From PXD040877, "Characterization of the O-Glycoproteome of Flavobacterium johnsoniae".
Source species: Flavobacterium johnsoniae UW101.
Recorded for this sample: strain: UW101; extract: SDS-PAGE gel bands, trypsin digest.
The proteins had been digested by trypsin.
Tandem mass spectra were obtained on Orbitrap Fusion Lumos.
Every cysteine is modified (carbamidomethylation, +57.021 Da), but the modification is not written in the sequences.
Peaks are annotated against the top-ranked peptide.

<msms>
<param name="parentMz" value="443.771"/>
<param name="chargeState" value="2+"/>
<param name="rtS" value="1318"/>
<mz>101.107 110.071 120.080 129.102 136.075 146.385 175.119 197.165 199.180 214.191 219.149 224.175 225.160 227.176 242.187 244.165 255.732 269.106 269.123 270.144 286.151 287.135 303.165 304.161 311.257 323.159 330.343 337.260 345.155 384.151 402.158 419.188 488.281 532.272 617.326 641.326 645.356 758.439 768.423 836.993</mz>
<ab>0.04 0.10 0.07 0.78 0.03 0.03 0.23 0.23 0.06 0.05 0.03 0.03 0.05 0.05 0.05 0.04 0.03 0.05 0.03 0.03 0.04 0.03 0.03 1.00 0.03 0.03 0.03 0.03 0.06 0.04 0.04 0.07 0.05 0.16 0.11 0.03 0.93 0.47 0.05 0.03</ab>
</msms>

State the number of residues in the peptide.
It contains 7 residues.

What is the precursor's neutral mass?
By the relation M = (m/z − 1.00728) × 2, M is 885.527 Da.

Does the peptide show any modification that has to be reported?
No, there is none to report.

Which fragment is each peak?
175.119: y1
304.161: y2
419.188: y3
532.272: y4
645.356: y5
758.439: y6
242.187: b2
286.151: y2-H2O
287.135: y2-NH3
402.158: y3-NH3
224.175: b2-H2O
225.160: b2-NH3
337.260: b3-H2O
101.107: a1
214.191: a2
199.180: int. II-CO
227.176: int. II

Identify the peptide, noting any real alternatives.
KIILDER
Confidence: very strong, 99%

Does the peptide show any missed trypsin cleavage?
1 (after K1).

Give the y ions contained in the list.
y1, y2, y3, y4, y5 and y6.

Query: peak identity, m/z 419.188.
That's y3 at m/z 419.188, in other words the last 3 residues (DER), charge 1+.